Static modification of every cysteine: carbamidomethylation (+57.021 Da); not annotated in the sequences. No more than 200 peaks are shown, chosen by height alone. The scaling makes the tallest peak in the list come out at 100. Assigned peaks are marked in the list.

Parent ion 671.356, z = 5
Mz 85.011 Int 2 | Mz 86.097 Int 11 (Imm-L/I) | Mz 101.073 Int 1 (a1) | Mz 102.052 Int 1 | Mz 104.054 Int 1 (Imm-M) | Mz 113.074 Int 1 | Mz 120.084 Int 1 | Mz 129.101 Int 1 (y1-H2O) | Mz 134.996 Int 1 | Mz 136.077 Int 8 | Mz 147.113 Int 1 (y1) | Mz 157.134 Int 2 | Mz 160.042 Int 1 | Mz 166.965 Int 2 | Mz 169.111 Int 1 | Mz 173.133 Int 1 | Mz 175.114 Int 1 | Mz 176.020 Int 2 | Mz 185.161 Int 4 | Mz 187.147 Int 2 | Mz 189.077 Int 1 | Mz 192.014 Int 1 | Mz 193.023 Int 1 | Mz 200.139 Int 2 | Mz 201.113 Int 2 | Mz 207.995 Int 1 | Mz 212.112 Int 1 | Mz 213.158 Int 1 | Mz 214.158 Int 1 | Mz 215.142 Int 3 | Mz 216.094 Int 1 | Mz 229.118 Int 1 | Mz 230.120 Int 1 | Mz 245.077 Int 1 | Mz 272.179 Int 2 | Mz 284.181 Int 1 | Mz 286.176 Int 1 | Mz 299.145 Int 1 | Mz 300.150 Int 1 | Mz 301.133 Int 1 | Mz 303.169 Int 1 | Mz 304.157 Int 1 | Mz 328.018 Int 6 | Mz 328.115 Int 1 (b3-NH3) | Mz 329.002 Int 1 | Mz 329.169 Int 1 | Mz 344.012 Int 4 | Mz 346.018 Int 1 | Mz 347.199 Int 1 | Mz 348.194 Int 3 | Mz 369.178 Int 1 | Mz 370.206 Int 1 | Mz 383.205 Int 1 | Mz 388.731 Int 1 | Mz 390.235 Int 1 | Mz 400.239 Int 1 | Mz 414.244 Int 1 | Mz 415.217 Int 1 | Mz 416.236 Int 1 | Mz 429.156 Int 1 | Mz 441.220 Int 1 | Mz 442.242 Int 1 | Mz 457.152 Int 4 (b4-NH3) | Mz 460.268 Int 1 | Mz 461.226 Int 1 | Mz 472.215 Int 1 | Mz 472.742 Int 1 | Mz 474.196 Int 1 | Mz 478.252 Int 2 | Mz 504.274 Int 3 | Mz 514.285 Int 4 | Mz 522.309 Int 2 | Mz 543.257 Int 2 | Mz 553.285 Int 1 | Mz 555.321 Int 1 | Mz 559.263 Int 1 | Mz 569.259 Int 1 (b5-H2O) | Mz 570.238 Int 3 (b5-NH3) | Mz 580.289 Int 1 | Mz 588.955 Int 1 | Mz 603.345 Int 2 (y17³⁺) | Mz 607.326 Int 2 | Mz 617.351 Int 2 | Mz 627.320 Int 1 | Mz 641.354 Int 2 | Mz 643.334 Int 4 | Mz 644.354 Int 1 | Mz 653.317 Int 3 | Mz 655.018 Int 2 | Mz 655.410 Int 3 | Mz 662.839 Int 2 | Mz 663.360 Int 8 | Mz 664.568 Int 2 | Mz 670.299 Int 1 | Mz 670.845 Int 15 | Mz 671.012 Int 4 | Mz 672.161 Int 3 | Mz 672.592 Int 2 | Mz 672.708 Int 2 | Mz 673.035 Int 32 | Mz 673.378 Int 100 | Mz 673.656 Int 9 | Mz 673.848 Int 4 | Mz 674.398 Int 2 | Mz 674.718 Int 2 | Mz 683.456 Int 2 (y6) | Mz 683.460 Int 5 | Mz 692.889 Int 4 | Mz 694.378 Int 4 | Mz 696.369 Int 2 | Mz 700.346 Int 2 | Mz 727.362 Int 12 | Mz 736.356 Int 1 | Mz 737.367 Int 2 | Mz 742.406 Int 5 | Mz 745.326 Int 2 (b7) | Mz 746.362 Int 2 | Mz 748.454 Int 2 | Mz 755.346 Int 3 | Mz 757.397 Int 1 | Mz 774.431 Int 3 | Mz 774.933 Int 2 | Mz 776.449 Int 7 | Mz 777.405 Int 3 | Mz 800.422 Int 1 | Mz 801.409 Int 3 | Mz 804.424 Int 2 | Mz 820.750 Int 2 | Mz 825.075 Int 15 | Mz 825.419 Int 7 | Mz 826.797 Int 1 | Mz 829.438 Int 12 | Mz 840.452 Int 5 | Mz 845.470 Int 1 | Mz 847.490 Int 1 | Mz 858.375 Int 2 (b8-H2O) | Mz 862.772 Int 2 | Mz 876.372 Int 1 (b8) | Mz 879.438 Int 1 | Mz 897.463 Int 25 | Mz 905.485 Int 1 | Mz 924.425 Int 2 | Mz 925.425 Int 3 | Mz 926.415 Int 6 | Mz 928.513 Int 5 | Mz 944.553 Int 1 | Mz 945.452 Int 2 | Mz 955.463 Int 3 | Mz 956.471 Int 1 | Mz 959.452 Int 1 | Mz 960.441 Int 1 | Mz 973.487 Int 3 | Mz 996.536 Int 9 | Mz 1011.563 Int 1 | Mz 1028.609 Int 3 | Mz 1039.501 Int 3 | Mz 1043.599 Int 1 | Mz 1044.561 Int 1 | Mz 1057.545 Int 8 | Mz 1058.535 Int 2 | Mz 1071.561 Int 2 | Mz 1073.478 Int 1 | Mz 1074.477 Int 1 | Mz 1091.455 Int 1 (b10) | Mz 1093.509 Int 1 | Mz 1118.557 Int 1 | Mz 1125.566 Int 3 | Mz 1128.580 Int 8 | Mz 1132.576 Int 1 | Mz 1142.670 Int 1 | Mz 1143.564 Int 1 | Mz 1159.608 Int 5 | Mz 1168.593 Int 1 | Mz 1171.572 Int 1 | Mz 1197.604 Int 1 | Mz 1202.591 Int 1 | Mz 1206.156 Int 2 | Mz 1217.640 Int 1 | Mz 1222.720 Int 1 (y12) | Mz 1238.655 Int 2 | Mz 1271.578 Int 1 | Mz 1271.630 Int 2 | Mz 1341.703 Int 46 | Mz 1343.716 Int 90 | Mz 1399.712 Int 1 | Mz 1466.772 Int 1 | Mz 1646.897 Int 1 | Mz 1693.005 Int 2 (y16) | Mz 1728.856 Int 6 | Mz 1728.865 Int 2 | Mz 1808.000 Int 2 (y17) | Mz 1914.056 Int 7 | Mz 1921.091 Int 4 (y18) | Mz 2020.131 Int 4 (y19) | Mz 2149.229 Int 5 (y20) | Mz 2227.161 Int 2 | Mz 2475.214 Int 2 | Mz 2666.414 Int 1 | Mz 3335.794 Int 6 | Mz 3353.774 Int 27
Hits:
  QTDELTGMTNIEVLDAKDRPAAGKDIRPAVK: 0.60

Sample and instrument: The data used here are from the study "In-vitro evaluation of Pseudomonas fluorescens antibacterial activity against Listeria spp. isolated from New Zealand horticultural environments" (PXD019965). Derived from Pseudomonas fluorescens. Pseudomonas fluorescens isolates from an apple packhouse that inhibit Listeria on solid media were profiled by whole-cell lysate proteomics to compare secretion system proteins, especially the type VI secretion system, among strains. Four strains were analysed. Experimental condition: material: cells; medium: BHI broth; time: 24 h growth; extract: whole-cell lysate, tryptic digest. Proteins were proteolysed with trypsin. The spectra were recorded on TripleTOF 6600.